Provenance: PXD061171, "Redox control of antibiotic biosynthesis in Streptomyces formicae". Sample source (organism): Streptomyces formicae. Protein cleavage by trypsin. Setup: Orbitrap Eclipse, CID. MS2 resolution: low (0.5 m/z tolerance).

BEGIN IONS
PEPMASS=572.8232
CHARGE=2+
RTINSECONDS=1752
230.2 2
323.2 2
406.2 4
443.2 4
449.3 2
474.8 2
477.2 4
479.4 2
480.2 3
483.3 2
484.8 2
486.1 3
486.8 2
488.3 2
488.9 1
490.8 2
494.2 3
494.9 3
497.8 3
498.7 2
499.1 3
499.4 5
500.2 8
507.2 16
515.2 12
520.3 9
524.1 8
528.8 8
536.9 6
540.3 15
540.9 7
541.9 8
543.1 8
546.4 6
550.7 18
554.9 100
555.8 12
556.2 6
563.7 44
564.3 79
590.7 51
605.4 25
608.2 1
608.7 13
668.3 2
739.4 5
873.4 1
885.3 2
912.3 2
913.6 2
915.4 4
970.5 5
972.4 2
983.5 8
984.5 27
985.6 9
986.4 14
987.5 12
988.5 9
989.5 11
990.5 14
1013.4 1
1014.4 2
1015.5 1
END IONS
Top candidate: (+304.21)-TAQPPGNR
Conf.: 0.99
PTMs: a TMTpro tag on the N-terminus | Mass error: -0.2 ppm | Matched intensity: 17% | Cleavages seen: 5 of 7 | Protein match: Diacylglycerol O-acyltransferase (KY5_7376, A0A291QLP0) | Protein's organism: Streptomyces formicae | Neutral mass: 1143.632 Da
Ion assignments:
prec-H2O^2: 563.7
b_3: 605.4
y_5: 540.3
b_7: 970.5
y_7: 739.4
y_4: 443.2
b_2: 477.2
b_1: 406.2
y_6: 668.3